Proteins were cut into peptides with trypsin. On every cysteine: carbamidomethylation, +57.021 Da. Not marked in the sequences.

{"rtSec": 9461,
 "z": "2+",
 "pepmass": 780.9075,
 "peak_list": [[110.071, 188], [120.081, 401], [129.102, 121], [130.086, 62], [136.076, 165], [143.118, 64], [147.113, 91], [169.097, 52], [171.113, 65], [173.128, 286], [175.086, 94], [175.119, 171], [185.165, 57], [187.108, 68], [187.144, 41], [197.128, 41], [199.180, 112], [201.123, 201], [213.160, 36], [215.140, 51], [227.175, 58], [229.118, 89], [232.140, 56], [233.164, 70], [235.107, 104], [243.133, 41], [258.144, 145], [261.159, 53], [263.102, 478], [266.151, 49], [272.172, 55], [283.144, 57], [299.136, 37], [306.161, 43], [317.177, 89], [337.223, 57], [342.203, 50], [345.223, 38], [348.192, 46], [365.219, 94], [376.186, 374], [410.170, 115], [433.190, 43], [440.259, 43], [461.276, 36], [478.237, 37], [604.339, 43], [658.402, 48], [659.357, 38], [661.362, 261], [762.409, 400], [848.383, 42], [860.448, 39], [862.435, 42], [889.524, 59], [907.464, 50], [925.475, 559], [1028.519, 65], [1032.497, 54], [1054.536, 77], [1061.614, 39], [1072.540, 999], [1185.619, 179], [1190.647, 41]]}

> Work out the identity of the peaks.
- 175.119: y1 +R
- 232.140: y2 +G
- 345.223: y3 +I
- 604.339: y6 +GTT
- 661.362: y7 +G
- 762.409: y8 +T
- 925.475: y9 +Y
- 1072.540: y10 +F
- 1185.619: y11 +I
- 263.102: b2 +FD
- 376.186: b3 +L
- 907.464: y9-18
- 1054.536: y10-18
- 235.107: a2
- 348.192: a3
- 143.118: int. IG-28
- 171.113: int. IG
- 187.144: int. TI-28
- 197.128: int. TI-18
- 199.180: int. LI-28
- 201.123: int. DL-28
- 215.140: int. TI
- 227.175: int. LI
- 229.118: int. DL
- 233.164: int. IF-28
- 261.159: int. IF
- 342.203: int. DLI
- 120.081: Imm-F
- 136.076: Imm-Y

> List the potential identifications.
- FDLIFYTGGTTIGR (0.99)

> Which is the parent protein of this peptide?
Aldehyde dehydrogenase (A0A3Q0KTF3), residues 183 to 196.

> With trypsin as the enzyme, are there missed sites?
Missed sites: 0.